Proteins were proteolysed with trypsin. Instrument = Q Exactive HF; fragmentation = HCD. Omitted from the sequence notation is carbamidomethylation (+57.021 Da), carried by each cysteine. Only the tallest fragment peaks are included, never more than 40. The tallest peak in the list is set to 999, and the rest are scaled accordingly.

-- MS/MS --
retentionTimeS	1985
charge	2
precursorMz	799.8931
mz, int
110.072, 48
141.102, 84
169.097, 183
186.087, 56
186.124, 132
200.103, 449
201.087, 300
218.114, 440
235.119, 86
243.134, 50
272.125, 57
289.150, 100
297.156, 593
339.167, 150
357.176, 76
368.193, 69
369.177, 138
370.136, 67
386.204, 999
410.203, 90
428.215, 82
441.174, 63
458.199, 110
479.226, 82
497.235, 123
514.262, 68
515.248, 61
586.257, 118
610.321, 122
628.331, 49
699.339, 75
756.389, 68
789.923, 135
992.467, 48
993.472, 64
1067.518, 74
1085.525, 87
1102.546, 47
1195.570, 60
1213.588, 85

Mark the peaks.
m/z 141.10: int(PA-CO)
m/z 169.10: int(PA)
m/z 186.09: int(NA)
m/z 200.10: y2-H2O+
m/z 201.09: y2-NH3+
m/z 218.11: y2+
m/z 243.13: b2+
m/z 272.13: y3-NH3+
m/z 289.15: y3+
m/z 297.16: int(AQP)
m/z 339.17: b3-H2O+
m/z 357.18: b3+
m/z 368.19: y4-H2O+
m/z 369.18: y4-NH3+
m/z 386.20: y4+
m/z 410.20: b4-H2O+
m/z 428.22: b4+
m/z 497.24: b5-H2O+
m/z 514.26: y5+
m/z 515.25: b5+
m/z 610.32: b6-H2O+
m/z 628.33: b6+
m/z 699.34: y8+
m/z 756.39: b7+
m/z 1067.52: b12-H2O+
m/z 1085.53: b12+
m/z 1195.57: b13-H2O+
m/z 1213.59: b13+

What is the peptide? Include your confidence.
ELNASLQGSGGAQPAQA
Posterior probability: 99%
Runners-up: none

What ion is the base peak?
The peak at m/z 386.204 is assigned to y4+, which represents the last 4 residues (PAQA), charge 1+.

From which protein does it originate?
Ferritin-like domain-containing protein (H16_A0139, Q0KFD0), residues 271 to 287.